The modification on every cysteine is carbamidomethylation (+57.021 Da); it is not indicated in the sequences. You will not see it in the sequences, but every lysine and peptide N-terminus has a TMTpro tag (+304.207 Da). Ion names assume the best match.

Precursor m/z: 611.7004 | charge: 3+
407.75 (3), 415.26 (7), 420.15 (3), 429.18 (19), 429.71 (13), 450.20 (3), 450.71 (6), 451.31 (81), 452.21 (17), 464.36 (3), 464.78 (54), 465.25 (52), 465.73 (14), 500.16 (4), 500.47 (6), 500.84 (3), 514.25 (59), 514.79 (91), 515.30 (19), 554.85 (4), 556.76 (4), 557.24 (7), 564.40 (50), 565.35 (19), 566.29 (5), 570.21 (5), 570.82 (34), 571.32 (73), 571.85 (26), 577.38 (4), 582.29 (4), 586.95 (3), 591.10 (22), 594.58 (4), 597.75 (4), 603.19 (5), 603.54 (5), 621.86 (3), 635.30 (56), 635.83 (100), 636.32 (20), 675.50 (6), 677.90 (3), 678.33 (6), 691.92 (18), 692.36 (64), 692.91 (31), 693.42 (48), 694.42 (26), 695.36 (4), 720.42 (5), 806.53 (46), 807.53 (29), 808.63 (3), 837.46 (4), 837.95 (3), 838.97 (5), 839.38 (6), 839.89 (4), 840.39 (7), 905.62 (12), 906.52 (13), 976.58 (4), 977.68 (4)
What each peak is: {"y1": 451.31, "y2": 564.40, "y4": 806.53, "y5": 905.62, "y6": 976.58, "b4": 720.42, "b5^2": 429.18, "b6^2": 464.78, "b7^2": 514.79, "b8^2": 571.32, "b9^2": 635.83, "b10^2": 691.92, "y1+i": 452.21, "y2+i": 565.35, "y4+i": 807.53}
Peptide call: AWGTHAVLELK
Probability: 0.99
PTMs: only the fixed ones; Formula: C73[13C]14H139N17[15N]4O21; Calculated monoisotopic mass: 1832.0805 Da; From protein: Putative membrane protein (KY5_3110c, A0A291Q989); Protein's organism: Streptomyces formicae; Measured neutral mass: 1832.079 Da; Order not fixed by the main ion series: A1-T4

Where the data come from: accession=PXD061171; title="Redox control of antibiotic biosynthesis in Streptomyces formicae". The sample material stems from Streptomyces formicae. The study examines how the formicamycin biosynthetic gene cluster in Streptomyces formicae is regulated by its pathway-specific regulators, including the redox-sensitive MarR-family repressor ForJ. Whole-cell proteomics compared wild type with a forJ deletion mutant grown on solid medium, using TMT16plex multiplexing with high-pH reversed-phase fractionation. Recorded for this sample: material: whole-cell biomass; medium: SFM agar; time: 5 days growth. Enzyme: trypsin. Note that the data were acquired on Orbitrap Eclipse with CID fragmentation. The fragment scans are low resolution (about ±0.5 m/z).